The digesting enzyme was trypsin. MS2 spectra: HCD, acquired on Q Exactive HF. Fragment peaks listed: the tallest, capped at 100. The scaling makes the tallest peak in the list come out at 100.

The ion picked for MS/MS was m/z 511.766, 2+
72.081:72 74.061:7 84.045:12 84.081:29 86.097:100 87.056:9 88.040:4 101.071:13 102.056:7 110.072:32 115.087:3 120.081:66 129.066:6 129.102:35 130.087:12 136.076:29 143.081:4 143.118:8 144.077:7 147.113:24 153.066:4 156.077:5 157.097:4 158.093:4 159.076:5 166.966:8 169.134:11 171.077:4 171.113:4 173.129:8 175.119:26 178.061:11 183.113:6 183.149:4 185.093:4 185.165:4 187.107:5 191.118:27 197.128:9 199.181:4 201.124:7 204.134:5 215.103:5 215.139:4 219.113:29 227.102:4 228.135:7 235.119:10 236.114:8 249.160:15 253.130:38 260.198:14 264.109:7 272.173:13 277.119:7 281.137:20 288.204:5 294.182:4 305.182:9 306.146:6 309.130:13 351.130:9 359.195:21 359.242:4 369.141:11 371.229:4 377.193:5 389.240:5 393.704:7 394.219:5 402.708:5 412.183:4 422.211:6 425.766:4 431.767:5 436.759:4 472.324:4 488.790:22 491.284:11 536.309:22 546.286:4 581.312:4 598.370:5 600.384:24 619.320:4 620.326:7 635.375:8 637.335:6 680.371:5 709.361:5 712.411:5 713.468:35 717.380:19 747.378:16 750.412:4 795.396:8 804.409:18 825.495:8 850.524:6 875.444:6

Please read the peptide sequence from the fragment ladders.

In neutral form, the 2+ precursor at m/z 511.766 has a mass of 1021.517 Da.

y ions, from the C-terminus, starting at water plus a proton (19.018):
y1 147.113: +128.095 = K
y2 204.134: +57.021 = G
y3 305.182: +101.048 = T
y5 491.284: +186.102 = a gap that may be S + V (this step gives no order)
y6 620.326: +129.042 = E
y7 717.380: +97.054 = P
y8 804.409: +87.029 = S
y9 875.444: +71.035 = A
Subtracting the last y ion from MH+: 147.08 = F

b series read N-terminus first; origin at a proton (1.007):
b2 219.113: +218.106 = a gap that may be A + F (this step gives no order)
b3 306.146: +87.033 = S

From these steps alone: FASPE<186.102>TGK.

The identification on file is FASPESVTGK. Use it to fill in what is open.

186.102 = SV (calculated 186.100)
Calculated mass 1021.508 Da; observed 1021.517 Da.

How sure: 0.99
Fragment annotation:
m/z 147.113: y1 +K
m/z 204.134: y2 +G
m/z 305.182: y3 +T
m/z 491.284: y5 +SV
m/z 620.326: y6 +E
m/z 717.380: y7 +P
m/z 359.195: y7++
m/z 804.409: y8 +S
m/z 402.708: y8++
m/z 875.444: y9 +A
m/z 219.113: b2 +FA
m/z 306.146: b3 +S
m/z 129.102: y1-H2O
m/z 130.087: y1-NH3
m/z 187.107: y2-NH3
m/z 393.704: y8-H2O++
m/z 191.118: a2
m/z 72.081: Imm-V
m/z 74.061: Imm-T
m/z 84.045: Imm-E-H2O
m/z 84.081: Imm-K-NH3
m/z 102.056: Imm-E
m/z 120.081: Imm-F